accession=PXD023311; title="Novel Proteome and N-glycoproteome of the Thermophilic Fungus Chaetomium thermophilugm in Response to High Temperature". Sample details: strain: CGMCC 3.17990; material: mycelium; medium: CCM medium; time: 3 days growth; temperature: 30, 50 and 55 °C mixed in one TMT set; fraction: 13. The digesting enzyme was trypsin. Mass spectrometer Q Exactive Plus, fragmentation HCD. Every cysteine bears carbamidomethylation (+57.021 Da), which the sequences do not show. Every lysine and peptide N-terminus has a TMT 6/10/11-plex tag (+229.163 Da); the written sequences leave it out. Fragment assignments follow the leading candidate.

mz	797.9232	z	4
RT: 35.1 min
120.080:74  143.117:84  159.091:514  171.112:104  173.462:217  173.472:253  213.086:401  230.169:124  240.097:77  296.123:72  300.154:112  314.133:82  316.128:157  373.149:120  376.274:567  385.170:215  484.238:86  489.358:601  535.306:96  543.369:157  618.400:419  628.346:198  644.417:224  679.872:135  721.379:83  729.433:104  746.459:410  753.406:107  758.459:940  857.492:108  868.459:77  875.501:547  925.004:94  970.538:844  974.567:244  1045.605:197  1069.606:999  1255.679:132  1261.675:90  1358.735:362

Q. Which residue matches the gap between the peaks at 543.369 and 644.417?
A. With a residue mass of 101.048, threonine (T) matches the gap of 101.048.

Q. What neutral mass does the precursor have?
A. 3187.664 Da = 4 × (m/z − 1.00728).

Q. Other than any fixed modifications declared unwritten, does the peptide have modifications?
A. No, none.

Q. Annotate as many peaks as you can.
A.
376.274 → y1+
489.358 → y2+
618.400 → y3+
746.459 → y4+
875.501 → y5+
974.567 → y6+
1045.605 → y7+
1261.675 → y9+
1358.735 → y10+
679.872 → y10++
753.406 → y11++
543.369 → b3+
644.417 → b4+
758.459 → b5+
970.538 → b7+
1069.606 → b8+
1255.679 → b9+
729.433 → y4-NH3+
857.492 → y5-H2O+
143.117 → internal GI-CO
171.112 → internal GI
213.086 → internal PD
296.123 → internal PSE-H2O
300.154 → internal EGI
314.133 → internal PSE
316.128 → internal WE
373.149 → internal WEG
385.170 → internal PSEA
484.238 → internal PSEAV
120.080 → immonium F
159.091 → immonium W
230.169 → tag ion

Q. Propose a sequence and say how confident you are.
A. {"LSITNPDVWEGIEFPSEAVEQELK": "very high"}

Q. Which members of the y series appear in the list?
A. y1, y2, y3, y4, y5, y6, y7, y9, y10 and y11.

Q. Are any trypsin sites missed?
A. Count: 0.

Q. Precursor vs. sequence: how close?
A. The theoretical value, m/z 797.9246, yields a relative error of -1.8 ppm.

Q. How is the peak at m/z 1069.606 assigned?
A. m/z 1069.606: b8+, the first 8 residues (LSITNPDV), charge 1+.